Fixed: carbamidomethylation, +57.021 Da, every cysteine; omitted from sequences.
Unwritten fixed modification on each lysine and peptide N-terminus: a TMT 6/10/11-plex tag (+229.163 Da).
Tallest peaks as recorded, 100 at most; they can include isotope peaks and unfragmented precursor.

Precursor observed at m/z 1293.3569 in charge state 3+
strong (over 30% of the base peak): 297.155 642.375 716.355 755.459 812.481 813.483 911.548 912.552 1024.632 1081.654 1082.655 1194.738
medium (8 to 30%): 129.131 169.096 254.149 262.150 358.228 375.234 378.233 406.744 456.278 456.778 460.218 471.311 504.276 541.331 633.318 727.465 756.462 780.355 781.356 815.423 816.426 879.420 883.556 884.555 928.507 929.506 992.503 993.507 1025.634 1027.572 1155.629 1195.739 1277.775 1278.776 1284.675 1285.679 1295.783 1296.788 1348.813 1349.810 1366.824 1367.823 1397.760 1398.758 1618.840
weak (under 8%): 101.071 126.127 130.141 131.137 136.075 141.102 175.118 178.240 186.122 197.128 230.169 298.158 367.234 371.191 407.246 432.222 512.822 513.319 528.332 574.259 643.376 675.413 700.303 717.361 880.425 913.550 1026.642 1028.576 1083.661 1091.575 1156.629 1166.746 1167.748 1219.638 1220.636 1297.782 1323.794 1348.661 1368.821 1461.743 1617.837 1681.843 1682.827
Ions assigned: 101.07 [immonium Q], 126.13 [reporter], 129.13 [reporter], 130.14 [reporter], 131.14 [reporter], 136.08 [immonium Y], 141.10 [int AP-CO], 169.10 [int AP], 175.12 [y1], 230.17 [tag ion], 262.15 [y2], 297.16 [int PAQ], 298.16 [int PAQ isotope], 358.23 [b1], 371.19 [int LEQ], 375.23 [y3], 460.22 [int PAQY], 471.31 [b2], 504.28 [y4], 528.33 [b3], 574.26 [int PAQYGG], 633.32 [y5], 642.38 [b4], 643.38 [b4 isotope], 716.36 [y6-CH4SO], 717.36 [y6-CH4SO isotope], 727.47 [a5], 755.46 [b5], 756.46 [b5 isotope], 780.36 [y6], 781.36 [y6 isotope], 812.48 [b6], 813.48 [b6 isotope], 815.42 [y7-CH4SO], 816.43 [y7-CH4SO isotope], 879.42 [y7], 880.43 [y7 isotope], 883.56 [a7], 884.56 [a7 isotope], 911.55 [b7], 912.55 [b7 isotope], 913.55 [b7 2nd isotope], 928.51 [y8-CH4SO], 929.51 [y8-CH4SO isotope], 992.50 [y8], 993.51 [y8 isotope], 1024.63 [b8], 1025.63 [b8 isotope], 1026.64 [b8 2nd isotope], 1027.57 [y9-CH4SO], 1028.58 [y9-CH4SO isotope], 1081.65 [b9], 1082.66 [b9 isotope], 1083.66 [b9 2nd isotope], 1091.58 [y9], 1155.63 [y10-CH4SO], 1156.63 [y10-CH4SO isotope], 1166.75 [a10], 1167.75 [a10 isotope], 1194.74 [b10], 1195.74 [b10 isotope], 1219.64 [y10], 1220.64 [y10 isotope], 1277.78 [b11-H2O], 1278.78 [b11-H2O isotope], 1284.68 [y11-CH4SO], 1285.68 [y11-CH4SO isotope], 1295.78 [b11], 1296.79 [b11 isotope], 1297.78 [b11 2nd isotope], 1348.81 [b12-H2O], 1349.81 [b12-H2O isotope], 1366.82 [b12], 1367.82 [b12 isotope], 1368.82 [b12 2nd isotope], 1397.76 [y12-CH4SO], 1398.76 [y12-CH4SO isotope], 1617.84 [y14-CH4SO], 1618.84 [y31 2+], 1681.84 [y14]
Candidate sequences:
- QLGNLGVLGITAPAQYGGSGLGYLEQVLVM(+15.99)EEISR (confidence 99%)
PTMs: oxidation on M30; Molecular formula: C169[13C]4H282N43[15N]O54S; Precursor mass error: -0.2 ppm; Explained intensity: 89%; Bond coverage: 23 of 34; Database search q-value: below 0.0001; Source protein: Isovaleryl-CoA dehydrogenase, mitochondrial (IVD, A0ABI7Y7Z3); Position in protein: 89-123; Organism: Felis catus; Order taken from the database: P13-L21, G22-E25

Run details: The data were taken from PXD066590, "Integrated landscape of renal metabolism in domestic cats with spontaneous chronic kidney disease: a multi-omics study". The sample derives from Felis catus. Sample conditions: material: kidney cortex. Peptides were produced with trypsin as the protease. Measured on Orbitrap Fusion Lumos.